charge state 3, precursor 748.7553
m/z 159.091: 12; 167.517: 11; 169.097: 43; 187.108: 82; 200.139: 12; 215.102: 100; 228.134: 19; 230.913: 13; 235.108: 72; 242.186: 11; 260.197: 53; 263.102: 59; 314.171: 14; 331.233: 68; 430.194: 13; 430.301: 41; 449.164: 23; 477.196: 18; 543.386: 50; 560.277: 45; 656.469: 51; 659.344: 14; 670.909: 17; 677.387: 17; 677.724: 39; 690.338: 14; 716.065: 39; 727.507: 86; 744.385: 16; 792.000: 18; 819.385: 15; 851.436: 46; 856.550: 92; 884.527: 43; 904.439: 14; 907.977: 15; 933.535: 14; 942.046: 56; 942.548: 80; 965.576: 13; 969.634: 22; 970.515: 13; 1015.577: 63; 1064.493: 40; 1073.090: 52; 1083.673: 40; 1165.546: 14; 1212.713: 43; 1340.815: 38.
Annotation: {"260.197": "y(2) +LK", "331.233": "y(3) +A", "430.301": "y(4) +V", "543.386": "y(5) +L", "656.469": "y(6) +L", "727.507": "y(7) +A", "856.550": "y(8) +E", "969.634": "y(9) +L", "1083.673": "y(10) +N", "1212.713": "y(11) +E", "1340.815": "y(12) +K", "670.909": "y(12)++", "884.527": "y(16)++", "942.046": "y(17)++ +D", "1015.577": "y(18)++ +F", "677.387": "y(18)+++", "1073.090": "y(19)++ +D", "215.102": "b(2) +VD", "477.196": "b(4) +FD", "904.439": "b(8)", "851.436": "b(15)++", "907.977": "b(16)++ +L", "242.186": "y(2)-H2O", "933.535": "y(17)-NH3++", "187.108": "a(2)", "200.139": "internal NL-CO", "228.134": "internal NL", "235.108": "internal DF-CO", "263.102": "internal DF", "314.171": "internal LEA", "430.194": "internal DADK", "449.164": "internal DFDA", "677.724": "y(18)+++ 13C", "942.548": "y(17)++ 13C"}
Top candidate: VDFDADKLKENLEALLVALK - 99%
Chemical formula: C102H170N24O32; Intensity explained: 82%; Observed mass: 2243.244 Da; Order not fixed by the main ion series: A5-L8, L19-K20

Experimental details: Enzyme used for proteolysis: trypsin. MS/MS on Q Exactive HF, fragmentation by HCD.